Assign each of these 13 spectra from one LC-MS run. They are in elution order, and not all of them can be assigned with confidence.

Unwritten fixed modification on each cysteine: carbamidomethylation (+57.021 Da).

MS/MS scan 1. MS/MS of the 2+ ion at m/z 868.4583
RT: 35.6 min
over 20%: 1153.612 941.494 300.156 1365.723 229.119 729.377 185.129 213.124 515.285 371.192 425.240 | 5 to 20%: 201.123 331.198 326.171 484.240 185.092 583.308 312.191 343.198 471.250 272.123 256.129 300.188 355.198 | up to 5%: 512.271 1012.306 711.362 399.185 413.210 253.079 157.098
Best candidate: not identified

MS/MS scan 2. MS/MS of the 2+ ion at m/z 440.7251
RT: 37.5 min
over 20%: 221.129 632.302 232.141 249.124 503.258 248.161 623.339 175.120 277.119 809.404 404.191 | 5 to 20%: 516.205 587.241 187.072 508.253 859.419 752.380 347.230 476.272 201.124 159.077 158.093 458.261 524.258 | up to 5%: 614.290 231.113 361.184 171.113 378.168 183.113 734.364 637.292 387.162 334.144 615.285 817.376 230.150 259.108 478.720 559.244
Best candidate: AGEFEVTK
Confidence in the match: 98%
Peaks accounted for: 248.161 = y2 | 347.230 = y3 | 476.272 = y4 | 623.339 = y5 | 752.380 = y6 | 809.404 = y7 | 230.150 = y2-H2O | 458.261 = y4-H2O | 734.364 = y6-H2O | 387.162 = b4-H2O | 516.205 = b5-H2O | 615.285 = b6-H2O

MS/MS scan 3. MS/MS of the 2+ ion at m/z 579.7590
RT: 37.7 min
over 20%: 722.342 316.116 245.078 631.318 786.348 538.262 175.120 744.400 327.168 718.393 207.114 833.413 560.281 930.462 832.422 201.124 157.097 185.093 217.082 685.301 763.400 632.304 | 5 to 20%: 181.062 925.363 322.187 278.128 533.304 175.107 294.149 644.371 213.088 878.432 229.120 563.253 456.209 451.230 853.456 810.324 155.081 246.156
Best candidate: ESGVTM(+15.99)SEFR
Confidence in the match: 99%
Peaks accounted for: 175.120 = y1 | 322.187 = y2 | 451.230 = y3 | 538.262 = y4 | 685.301 = y5 | 786.348 = y6 | 217.082 = b2 | 722.342 = y6-CH4SO | 878.432 = y8-CH4SO | 456.209 = b5-H2O

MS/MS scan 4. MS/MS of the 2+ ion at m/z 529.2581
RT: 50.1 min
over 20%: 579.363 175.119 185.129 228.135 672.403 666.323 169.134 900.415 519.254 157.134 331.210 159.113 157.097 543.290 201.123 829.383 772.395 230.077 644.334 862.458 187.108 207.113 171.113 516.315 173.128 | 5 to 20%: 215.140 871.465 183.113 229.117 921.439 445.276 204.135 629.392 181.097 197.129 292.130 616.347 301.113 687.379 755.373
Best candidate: none found

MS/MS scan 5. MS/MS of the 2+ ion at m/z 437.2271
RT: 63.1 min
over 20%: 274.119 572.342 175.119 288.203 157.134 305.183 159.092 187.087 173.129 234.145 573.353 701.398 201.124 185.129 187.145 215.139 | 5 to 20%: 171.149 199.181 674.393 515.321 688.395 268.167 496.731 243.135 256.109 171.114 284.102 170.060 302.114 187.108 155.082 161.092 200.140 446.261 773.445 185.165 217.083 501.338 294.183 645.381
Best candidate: DWGPLASK
Confidence in the match: 50%
Peaks accounted for: 234.145 = y2 | 305.183 = y3 | 515.321 = y5 | 572.342 = y6 | 302.114 = b2 | 201.124 = y4-NH3^2 | 284.102 = b2-H2O | 274.119 = a2 | 268.167 = internal-GPL | 159.092 = Imm-W

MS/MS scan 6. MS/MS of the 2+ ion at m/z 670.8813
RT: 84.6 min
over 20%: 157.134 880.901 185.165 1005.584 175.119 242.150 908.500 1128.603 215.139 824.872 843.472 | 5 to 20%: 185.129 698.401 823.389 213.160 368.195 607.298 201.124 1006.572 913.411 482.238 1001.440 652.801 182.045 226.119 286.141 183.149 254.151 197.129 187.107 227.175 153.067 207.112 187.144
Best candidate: unassigned

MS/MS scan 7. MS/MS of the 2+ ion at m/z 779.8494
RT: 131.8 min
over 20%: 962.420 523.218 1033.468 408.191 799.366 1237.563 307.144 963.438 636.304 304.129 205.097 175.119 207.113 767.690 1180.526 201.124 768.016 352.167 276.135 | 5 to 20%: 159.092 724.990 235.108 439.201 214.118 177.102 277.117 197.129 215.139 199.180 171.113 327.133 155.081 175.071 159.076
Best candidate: SSFGFAYYLDTCK
Confidence in the match: 99%
Peaks accounted for: 307.144 = y2 | 408.191 = y3 | 523.218 = y4 | 636.304 = y5 | 799.366 = y6 | 962.420 = y7 | 1033.468 = y8 | 1180.526 = y9 | 1237.563 = y10 | 175.071 = b2 | 304.129 = b3-H2O | 177.102 = internal-FG-CO | 205.097 = internal-FG | 207.113 = internal-SF-CO | 235.108 = internal-SF | 276.135 = internal-GFA | 327.133 = internal-YY | 352.167 = internal-FGF | 439.201 = internal-SFGF

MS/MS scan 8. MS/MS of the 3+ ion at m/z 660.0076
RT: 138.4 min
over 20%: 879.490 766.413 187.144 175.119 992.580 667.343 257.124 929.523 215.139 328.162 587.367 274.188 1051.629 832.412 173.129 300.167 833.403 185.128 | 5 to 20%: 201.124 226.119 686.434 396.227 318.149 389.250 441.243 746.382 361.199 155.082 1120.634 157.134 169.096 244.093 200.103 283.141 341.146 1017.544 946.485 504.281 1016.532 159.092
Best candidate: QQTVDEYGKDQVLIWR
Confidence in the match: 90%
Peaks accounted for: 175.119 = y1 | 361.199 = y2 | 587.367 = y4 | 686.434 = y5 | 929.523 = y7 | 257.124 = b2 | 341.146 = b3-NH3 | 159.092 = Imm-W

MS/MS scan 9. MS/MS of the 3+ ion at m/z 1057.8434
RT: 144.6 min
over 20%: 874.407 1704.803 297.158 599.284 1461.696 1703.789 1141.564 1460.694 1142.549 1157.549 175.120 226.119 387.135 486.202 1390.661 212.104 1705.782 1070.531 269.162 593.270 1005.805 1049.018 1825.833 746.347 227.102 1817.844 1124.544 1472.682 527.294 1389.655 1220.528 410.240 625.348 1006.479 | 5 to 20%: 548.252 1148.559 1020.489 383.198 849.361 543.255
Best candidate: CPEVLFQPNLTGLEM(+15.99)DGIADSTFQTIMK
Confidence in the match: 85%
Runners-up: CPEVLFQPNLTGLEMDGIADSTFQTIM(+15.99)K (5%)
Peaks accounted for for the first candidate: 1070.531 = y9 | 1141.564 = y10 | 387.135 = b3 | 486.202 = b4 | 599.284 = b5 | 746.347 = b6 | 874.407 = b7 | 1124.544 = y10-NH3

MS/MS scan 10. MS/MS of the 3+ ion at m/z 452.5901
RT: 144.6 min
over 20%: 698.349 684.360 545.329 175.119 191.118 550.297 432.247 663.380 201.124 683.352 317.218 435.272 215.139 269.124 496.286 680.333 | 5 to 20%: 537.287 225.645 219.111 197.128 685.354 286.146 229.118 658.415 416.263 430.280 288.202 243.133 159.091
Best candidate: ERPISDLIDGLK
Confidence in the match: 98%
Peaks accounted for: 317.218 = y3 | 432.247 = y4 | 545.329 = y5 | 658.415 = y6 | 286.146 = b2 | 496.286 = b4 | 698.349 = b6 | 269.124 = b2-NH3 | 680.333 = b6-H2O

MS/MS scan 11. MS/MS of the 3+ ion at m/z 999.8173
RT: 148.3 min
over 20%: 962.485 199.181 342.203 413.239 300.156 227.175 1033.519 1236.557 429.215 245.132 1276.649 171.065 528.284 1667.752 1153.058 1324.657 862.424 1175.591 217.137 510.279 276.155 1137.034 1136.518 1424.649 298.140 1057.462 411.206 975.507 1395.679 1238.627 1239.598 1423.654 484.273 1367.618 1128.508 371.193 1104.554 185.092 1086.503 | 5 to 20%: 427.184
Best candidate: LMTTVPLDDFGPWEASGFAPEAEFLEK
Confidence in the match: 60%
Peaks accounted for: 276.155 = y2 | 962.485 = y8 | 1033.519 = y9 | 1395.679 = y13 | 245.132 = b2 | 429.215 = b4-H2O | 528.284 = b5-H2O | 217.137 = a2 | 298.140 = internal-APE | 427.184 = internal-PEAE

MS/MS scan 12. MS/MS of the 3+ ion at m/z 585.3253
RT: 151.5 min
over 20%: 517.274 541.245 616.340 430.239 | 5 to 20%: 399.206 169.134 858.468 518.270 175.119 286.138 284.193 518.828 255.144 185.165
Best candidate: DGLPVMALVELVSSAPR
Confidence in the match: 90%
Peaks accounted for: 175.119 = y1 | 430.239 = y4 | 517.274 = y5 | 616.340 = y6 | 858.468 = y8 | 286.138 = b3 | 255.144 = y2-NH3 | 399.206 = internal-PVMA

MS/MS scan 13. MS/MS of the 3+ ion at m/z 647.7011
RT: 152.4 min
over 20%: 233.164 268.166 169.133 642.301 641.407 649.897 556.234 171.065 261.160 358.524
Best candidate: FLPVALIFLATIFSNM(+15.99)K
Confidence in the match: 50%
Peaks accounted for: 642.301 = y5 | 261.160 = b2 | 641.407 = b6 | 233.164 = a2 | 268.166 = internal-PVA

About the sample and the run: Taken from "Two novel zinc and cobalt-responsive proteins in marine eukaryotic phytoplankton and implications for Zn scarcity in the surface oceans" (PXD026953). Log-phase biomass pooled from duplicate cultures; SDS/HEPES lysis, DTT/iodoacetamide, magnetic bead (SP3-like) cleanup, overnight trypsin digestion; reverse-phase LC-MS/MS on a Q Exactive, technical triplicate injections, spectral counting. Proteolysis was carried out with trypsin. Acquisition was done on Q Exactive.